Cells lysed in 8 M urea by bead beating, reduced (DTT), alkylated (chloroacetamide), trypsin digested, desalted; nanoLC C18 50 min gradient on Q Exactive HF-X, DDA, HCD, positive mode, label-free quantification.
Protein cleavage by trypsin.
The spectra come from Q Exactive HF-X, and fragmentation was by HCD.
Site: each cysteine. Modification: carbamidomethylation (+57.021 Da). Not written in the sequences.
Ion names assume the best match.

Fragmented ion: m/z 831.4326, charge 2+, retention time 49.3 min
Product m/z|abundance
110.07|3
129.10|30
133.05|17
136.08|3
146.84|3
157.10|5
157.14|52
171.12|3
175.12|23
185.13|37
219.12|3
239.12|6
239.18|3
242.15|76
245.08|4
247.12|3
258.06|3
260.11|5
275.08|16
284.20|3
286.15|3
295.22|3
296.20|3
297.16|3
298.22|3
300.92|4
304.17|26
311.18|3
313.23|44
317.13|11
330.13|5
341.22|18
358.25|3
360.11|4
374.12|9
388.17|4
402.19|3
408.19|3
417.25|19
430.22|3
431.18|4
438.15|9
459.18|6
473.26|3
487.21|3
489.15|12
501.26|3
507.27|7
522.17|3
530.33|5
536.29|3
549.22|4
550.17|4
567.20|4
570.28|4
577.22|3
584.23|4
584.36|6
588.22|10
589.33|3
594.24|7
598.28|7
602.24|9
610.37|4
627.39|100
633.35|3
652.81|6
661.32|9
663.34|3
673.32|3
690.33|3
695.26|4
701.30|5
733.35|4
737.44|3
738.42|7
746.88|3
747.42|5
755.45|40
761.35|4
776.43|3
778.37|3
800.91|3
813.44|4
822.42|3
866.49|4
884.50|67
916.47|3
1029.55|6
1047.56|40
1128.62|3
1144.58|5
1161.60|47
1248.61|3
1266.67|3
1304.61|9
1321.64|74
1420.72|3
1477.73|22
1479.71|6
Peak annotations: 175.12 is y1 +R, 304.17 is y2 +E, 417.25 is y3 +L, 530.33 is y4 +L, 627.39 is y5 +P, 755.45 is y6 +Q, 884.50 is y7 +E, 1047.56 is y8 +Y, 1161.60 is y9 +N, 1321.64 is y10 +C, 661.32 is y10^2, 1420.72 is y11 +V, 1477.73 is y12 +G, 185.13 is b2 +AI, 242.15 is b3 +G, 341.22 is b4 +V, 501.26 is b5 +C, 778.37 is b7 +NY, 610.37 is y5-NH3, 737.44 is y6-H2O, 738.42 is y6-NH3, 866.49 is y7-H2O, 1029.55 is y8-H2O, 1144.58 is y9-NH3, 1304.61 is y10-NH3, 652.81 is y10-NH3^2, 598.28 is b6-NH3, 157.14 is a2, 313.23 is a4, 473.26 is a5, 822.42 is prec-H2O^2, 129.10 is internal-GV-CO, 157.10 is internal-GV, 171.12 is internal-IG, 260.11 is internal-VC, 275.08 is internal-CN, 317.13 is internal-GVC, 431.18 is internal-GVCN, 438.15 is internal-CNY, 133.05 is Imm-C(cam), 136.08 is Imm-Y
Potential peptides: {"AIGVCNYEQPLLER": 0.99}
Modifications: only the fixed ones; Calculated monoisotopic mass: 1660.8243 Da; Matched intensity: 78%; Protein match: Aldo/keto reductase (ytbE, A0A1D2LK16); Neutral mass: 1660.851 Da